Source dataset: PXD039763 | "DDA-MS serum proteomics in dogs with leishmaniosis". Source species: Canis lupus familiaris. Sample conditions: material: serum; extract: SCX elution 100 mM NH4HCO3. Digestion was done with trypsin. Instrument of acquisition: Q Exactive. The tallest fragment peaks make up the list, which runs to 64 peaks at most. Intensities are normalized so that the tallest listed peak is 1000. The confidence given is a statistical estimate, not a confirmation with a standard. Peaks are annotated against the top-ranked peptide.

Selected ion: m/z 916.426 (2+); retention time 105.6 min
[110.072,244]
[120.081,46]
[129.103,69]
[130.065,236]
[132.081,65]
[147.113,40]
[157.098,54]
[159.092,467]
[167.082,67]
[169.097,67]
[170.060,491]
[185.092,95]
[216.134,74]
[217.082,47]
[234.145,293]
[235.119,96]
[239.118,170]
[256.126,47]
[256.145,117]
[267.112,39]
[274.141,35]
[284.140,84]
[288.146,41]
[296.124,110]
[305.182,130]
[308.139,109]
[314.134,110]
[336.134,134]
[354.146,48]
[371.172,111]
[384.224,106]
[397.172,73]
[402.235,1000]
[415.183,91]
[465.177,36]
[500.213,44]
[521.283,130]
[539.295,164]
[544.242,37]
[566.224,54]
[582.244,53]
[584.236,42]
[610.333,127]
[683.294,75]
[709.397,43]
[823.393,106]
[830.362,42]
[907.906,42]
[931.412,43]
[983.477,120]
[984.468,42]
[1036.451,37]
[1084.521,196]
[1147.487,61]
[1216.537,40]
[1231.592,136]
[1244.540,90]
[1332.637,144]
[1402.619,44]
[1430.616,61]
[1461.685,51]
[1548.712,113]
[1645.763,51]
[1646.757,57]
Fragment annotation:
* 147.113 = y_1
* 234.145 = y_2
* 305.182 = y_3
* 402.235 = y_4
* 539.295 = y_5
* 610.333 = y_6
* 709.397 = y_7
* 983.477 = y_9
* 1084.521 = y_10
* 1231.592 = y_11
* 1332.637 = y_12
* 1461.685 = y_13
* 1548.712 = y_14
* 1645.763 = y_15
* 823.393 = y_15^2
* 284.140 = b_2
* 371.172 = b_3
* 500.213 = b_4
* 1430.616 = b_12
* 129.103 = y_1-H2O
* 216.134 = y_2-H2O
* 384.224 = y_4-H2O
* 521.283 = y_5-H2O
* 256.145 = a_2
* 1402.619 = a_12
* 907.906 = precursor-NH3^2
* 157.098 = int. PS-CO
* 167.082 = int. PS-H2O
* 169.097 = int. PA
* 185.092 = int. PS
* 217.082 = int. SE
* 235.119 = int. HP
* 296.124 = int. PSE-H2O
* 314.134 = int. PSE
* 415.183 = int. PSET
* 110.072 = Imm-H
* 120.081 = Imm-F
* 159.092 = Imm-W
* 1646.757 = y_15 iso1
Sequences that fit:
1. WPSETFTC(cam)NVAHPASK: 99%
PTMs: carbamidomethylation on C8; Calculated mass: 1830.8359 Da; Share of listed intensity explained: 71%; Cleavages seen: 14 of 15; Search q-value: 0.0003